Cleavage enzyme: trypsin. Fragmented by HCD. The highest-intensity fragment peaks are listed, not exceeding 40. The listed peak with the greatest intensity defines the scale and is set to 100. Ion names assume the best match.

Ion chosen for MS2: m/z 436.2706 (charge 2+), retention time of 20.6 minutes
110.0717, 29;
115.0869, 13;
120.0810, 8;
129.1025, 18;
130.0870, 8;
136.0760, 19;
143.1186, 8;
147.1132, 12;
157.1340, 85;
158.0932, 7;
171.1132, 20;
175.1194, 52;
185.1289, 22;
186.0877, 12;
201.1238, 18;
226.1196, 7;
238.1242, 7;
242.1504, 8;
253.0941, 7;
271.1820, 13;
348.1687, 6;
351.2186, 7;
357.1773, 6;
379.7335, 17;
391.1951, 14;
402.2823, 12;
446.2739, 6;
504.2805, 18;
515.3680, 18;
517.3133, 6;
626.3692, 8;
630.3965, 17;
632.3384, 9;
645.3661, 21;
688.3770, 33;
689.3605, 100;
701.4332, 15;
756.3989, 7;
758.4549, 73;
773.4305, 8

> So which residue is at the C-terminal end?
Residue: arginine (R).

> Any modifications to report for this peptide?
None to report.

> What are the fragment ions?
175.1194 = y1 +R | 402.2823 = y3 +VK | 515.3680 = y4 +I | 630.3965 = y5 +D | 701.4332 = y6 +A | 351.2186 = y6^2 | 758.4549 = y7 +G | 379.7335 = y7^2 | 171.1132 = b2 +IG | 242.1504 = b3 +A | 357.1773 = b4 +D | 158.0932 = y1-NH3 | 143.1186 = a2

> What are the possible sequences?
IGADIVKR
P(correct): 0.99
Apparently also in the isolation window: ALGQISER, 2+, precursor 437.24. Ions: 185.1289 = b2 | 391.1951 = y3 | 504.2805 = y4 | 632.3384 = y5 | 689.3605 = y6